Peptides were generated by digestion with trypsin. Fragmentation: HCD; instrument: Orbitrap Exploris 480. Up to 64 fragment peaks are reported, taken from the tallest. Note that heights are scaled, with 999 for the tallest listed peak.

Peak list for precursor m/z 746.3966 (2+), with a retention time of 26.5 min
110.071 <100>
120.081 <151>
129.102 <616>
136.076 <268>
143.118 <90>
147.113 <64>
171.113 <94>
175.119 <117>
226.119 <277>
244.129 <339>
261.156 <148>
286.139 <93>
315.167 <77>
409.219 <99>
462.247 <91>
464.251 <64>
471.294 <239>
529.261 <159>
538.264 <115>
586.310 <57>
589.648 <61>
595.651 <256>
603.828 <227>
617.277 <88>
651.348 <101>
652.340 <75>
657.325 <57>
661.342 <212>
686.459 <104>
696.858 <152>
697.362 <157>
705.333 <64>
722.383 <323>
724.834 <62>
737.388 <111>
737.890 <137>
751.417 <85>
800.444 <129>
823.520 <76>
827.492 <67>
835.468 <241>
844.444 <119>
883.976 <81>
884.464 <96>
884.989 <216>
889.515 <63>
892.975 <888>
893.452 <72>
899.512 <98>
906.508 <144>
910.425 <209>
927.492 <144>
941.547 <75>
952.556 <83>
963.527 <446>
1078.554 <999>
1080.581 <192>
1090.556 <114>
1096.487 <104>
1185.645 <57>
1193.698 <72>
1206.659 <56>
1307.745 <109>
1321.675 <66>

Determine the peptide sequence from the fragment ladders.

The uncharged mass of the precursor at m/z 746.3966 (2+) is 1490.779 Da.

y ions in order from the C-terminus, measured from water plus a proton (19.018):
y1 175.119: +156.101 = R
y3 409.219: +234.100 = a mass that would fit A + Y, or F + S, or H + P
y4 538.264: +129.045 = E
y5 651.348: +113.084 = L/I
y6 722.383: +71.035 = A
y7 835.468: +113.085 = L/I
y8 906.508: +71.040 = A
y9 963.527: +57.019 = G
y10 1078.554: +115.027 = a mass that would fit D
y11 1206.659: +128.105 = K
y12 1321.675: +115.016 = D
From: last y ion; to: whole peptide (MH+); difference: 170.11 = a mass that would fit A + V, or G + L/I

b ions: N-terminus first, starting mass one proton (1.007):
b2 171.113: +170.106 = a mass that would fit A + V, or G + L/I
b3 286.139: +115.026 = D
b5 529.261: +243.122 = a mass that would fit D + K, or R + S
b? 657.325: +128.064 = a mass that would fit Q, or A + G

Combined: {170.106}DK{115.027}GALALE{234.100}R. These steps give only the mass of each gap. Leu and Ile weigh the same, so both are written L.

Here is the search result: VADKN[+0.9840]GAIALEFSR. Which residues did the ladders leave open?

170.106 = VA (calculated 170.106)
115.027 = N[+0.9840] (calculated 115.027)
234.100 = FS (calculated 234.100)
The peptide's calculated mass is 1490.773 Da.

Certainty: 99%
Fragment ions: y10 at 1078.554; y9 at 963.527; int. DK at 244.129; y6 at 722.383; y7 at 835.468; y11^2+ at 603.828; y12^2+ at 661.342; b5 at 529.261; y13^2+ iso1 at 697.362; y13^2+ at 696.858; imm. F at 120.081; y8 at 906.508; prec-18^2+ iso1 at 737.890; y1 at 175.119; y4 at 538.264; prec-18^2+ at 737.388; y5 at 651.348; y3 at 409.219; b2 at 171.113; b3 at 286.139; a2 at 143.118; int. ADK at 315.167; y12-18^2+ at 652.340; y12 at 1321.675; b7 at 657.325; y11 at 1206.659